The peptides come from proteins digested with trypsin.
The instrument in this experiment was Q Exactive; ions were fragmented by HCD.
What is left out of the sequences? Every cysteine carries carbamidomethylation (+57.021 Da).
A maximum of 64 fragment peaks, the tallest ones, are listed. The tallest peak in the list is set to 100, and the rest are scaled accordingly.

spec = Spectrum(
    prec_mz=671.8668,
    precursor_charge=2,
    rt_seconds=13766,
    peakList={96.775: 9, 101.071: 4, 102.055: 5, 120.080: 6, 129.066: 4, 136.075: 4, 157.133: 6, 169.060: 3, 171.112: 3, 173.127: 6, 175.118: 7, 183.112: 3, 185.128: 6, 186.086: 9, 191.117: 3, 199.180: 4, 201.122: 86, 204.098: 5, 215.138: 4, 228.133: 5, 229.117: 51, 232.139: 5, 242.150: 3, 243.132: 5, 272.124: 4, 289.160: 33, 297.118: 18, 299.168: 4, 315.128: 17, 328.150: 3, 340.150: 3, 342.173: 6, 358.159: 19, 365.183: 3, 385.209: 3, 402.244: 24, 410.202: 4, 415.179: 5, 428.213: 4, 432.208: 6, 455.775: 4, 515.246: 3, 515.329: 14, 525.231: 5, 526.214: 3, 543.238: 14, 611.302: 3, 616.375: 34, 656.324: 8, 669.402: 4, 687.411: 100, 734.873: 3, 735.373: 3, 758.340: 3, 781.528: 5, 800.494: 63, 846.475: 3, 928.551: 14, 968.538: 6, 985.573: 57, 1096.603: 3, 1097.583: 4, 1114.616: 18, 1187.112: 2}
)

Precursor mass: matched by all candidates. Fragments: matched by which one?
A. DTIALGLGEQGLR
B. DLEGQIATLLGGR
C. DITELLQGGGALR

Candidate B.

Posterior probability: 0.99
Fragment assignments:
imm(Q)	101.071
imm(E)	102.055
internal IA-CO	157.133
internal LG	171.112
y1	175.118
internal IA	185.128
internal GQ	186.086
a2	201.122
internal TL	215.138
internal LGG	228.133
b2	229.117
y2	232.139
internal QI	242.150
internal LE	243.132
y3	289.160
internal EGQ-H2O	297.118
internal GQI	299.168
internal EGQ	315.128
b3-H2O	340.150
b3	358.159
y4	402.244
b4	415.179
internal LEGQ	428.213
y9-H2O++	455.775
a5	515.246
y5	515.329
b5-H2O	525.231
b5-NH3	526.214
b5	543.238
y6	616.375
b6	656.324
y7-H2O	669.402
y7	687.411
y8	800.494
y9	928.551
y10-NH3	968.538
y10	985.573
y11-H2O	1096.603
y11-NH3	1097.583
y11	1114.616